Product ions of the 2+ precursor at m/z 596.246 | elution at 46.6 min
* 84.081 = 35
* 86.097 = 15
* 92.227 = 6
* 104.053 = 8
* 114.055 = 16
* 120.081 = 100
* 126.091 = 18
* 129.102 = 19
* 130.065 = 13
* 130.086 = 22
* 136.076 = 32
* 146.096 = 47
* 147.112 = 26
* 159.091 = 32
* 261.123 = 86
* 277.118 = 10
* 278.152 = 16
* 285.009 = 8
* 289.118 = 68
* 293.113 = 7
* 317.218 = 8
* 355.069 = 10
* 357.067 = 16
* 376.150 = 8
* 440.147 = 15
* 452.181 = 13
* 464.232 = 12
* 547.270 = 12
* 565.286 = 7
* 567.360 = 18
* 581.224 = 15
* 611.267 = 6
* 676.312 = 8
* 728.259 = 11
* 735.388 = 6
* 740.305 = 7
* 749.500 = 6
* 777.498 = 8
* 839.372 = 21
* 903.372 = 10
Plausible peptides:
1. [Delta:H(2)C(2)]-FDYEM[Oxidation]WMK (confidence 0.90)
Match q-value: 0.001 | Precursor neutral mass: 1190.477 Da | Residues whose order the peaks leave open: F1-D2
Matched peaks:
y_1	147.112
y_2	278.152
y_3	464.232
y_4	611.267
y_5	740.305
y_6	903.372
b_2	289.118
b_3	452.181
b_4	581.224
b_5	728.259
y_1-H2O	129.102
y_1-NH3	130.086
y_4-CH4SO	547.270
y_5-CH4SO	676.312
y_6-CH4SO	839.372
a_1	146.096
a_2	261.123
int YE	293.113
int YEM[Oxidation]	440.147
imm(K-NH3)	84.081
imm(M)	104.053
imm(F)	120.081
imm(Y)	136.076
imm(W)	159.091

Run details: Sample source (organism): Drosophila melanogaster. Sample conditions: material: larval hemolymph; genotype: fat body Mgat2-V5-TurboID (Golgi-targeted); treatment: wing disc ablation. Digestion protease: trypsin. Spectra from Q Exactive, fragmentation method HCD.